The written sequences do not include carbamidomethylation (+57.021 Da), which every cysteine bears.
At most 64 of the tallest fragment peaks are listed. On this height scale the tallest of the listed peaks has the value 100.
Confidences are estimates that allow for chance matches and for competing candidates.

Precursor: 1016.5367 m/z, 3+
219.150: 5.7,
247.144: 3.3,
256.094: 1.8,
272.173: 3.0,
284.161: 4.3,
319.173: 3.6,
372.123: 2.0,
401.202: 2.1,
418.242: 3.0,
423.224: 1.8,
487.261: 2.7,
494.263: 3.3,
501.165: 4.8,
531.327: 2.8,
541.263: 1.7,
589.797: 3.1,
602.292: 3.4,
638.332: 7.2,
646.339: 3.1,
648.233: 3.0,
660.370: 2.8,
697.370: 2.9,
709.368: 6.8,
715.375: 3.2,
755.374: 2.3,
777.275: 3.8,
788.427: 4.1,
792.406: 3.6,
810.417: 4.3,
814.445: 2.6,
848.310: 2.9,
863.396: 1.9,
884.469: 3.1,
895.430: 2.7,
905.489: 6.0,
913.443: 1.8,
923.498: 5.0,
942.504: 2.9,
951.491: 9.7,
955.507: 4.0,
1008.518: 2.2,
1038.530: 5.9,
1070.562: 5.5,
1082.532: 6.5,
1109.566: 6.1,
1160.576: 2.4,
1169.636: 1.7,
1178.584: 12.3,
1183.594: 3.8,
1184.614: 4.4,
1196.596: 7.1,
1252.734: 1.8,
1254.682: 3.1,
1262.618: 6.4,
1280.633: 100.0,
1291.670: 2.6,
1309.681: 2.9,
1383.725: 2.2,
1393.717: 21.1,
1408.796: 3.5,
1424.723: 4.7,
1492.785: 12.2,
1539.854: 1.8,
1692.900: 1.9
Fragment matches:
y3+ 319.173
y4+ 418.242
y5+ 531.327
y6+ 660.370
y7+ 788.427
y8+ 951.491
y9+ 1082.532
y11+ 1280.633
y12+ 1393.717
y13+ 1492.785
y15+ 1692.900
b2+ 247.144
b8+ 884.469
b9+ 955.507
b11+ 1169.636
y11-H2O+ 1262.618
b14-H2O+ 1424.723
a2+ 219.150
PVS internal 284.161
ATID internal 401.202
PVSPAW internal 638.332
Top candidate: FVPVSPAWATIDASLVLPTMYQEIVSGR
Posterior probability: 99%
Mods: none; Theoretical neutral mass: 3046.5838 Da; Mass error: +1.5 ppm; Bonds covered: 15 of 27; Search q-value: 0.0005; Source protein: ABC transporter-binding protein (SRIMR7_25510, A0ABY3Z5F7); Position in protein: 385-412; Taxon: Streptomyces rimosus; Order taken from the database: F1-V2, P3-W8, T10-I11, D12-A13, S14-L15, P18-T19, S26-R28

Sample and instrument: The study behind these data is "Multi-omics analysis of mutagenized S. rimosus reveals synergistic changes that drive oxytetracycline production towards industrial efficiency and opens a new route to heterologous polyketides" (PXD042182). The sample is from Streptomyces rimosus subsp. rimosus. Recorded for this sample: material: cells. Cleaved with trypsin. Mass spectrometer: Q Exactive HF. Processing: isotope clusters collapsed and converted to charge 1; other peaks left as measured.